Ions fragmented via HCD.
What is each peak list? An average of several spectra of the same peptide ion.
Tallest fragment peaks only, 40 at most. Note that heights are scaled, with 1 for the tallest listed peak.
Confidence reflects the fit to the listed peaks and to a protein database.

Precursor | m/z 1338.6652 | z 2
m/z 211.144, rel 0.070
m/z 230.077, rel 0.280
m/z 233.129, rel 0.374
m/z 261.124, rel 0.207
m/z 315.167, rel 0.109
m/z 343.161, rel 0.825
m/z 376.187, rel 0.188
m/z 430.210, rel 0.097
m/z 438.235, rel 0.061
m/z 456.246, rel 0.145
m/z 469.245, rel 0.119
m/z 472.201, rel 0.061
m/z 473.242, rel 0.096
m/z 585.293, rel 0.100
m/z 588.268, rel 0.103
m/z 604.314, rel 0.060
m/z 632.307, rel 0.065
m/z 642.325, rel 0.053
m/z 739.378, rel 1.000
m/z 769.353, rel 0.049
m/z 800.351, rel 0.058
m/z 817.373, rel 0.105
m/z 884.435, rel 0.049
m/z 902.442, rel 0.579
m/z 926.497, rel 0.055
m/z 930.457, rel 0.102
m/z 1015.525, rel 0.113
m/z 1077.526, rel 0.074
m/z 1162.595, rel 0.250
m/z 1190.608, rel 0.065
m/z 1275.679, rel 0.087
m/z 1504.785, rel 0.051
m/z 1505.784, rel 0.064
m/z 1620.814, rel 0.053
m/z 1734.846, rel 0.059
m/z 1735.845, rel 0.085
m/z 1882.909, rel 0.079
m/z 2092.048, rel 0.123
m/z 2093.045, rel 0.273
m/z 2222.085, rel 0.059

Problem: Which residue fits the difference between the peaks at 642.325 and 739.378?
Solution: Here the gap is 97.053, a match for proline (P) with its residue mass of 97.053.

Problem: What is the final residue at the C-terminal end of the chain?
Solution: The residue is lysine (K).

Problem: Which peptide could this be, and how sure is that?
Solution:
1. NDLIEPLFDDTQIFIYPGFQYK, 99%

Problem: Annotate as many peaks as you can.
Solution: 211.144 [int(PL)], 230.077 [b2], 233.129 [int(YP-CO)], 261.124 [int(YP)], 315.167 [a3], 343.161 [b3], 376.187 [int(LFD)], 430.210 [int(PGFQ)], 438.235 [y3], 456.246 [b4], 473.242 [int(PLFD)], 585.293 [b5], 588.268 [int(PLFDD)], 642.325 [y5], 739.378 [y6], 902.442 [y7], 1015.525 [y8], 1162.595 [y9], 1275.679 [y10], 1504.785 [y12], 1505.784 [y12 13C], 1734.846 [y14], 1735.845 [y14 13C], 2222.085 [b19-NH3]

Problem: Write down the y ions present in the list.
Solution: y3, y5, y6, y7, y8, y9, y10, y12 and y14.

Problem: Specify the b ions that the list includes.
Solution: b2, b3, b4 and b5.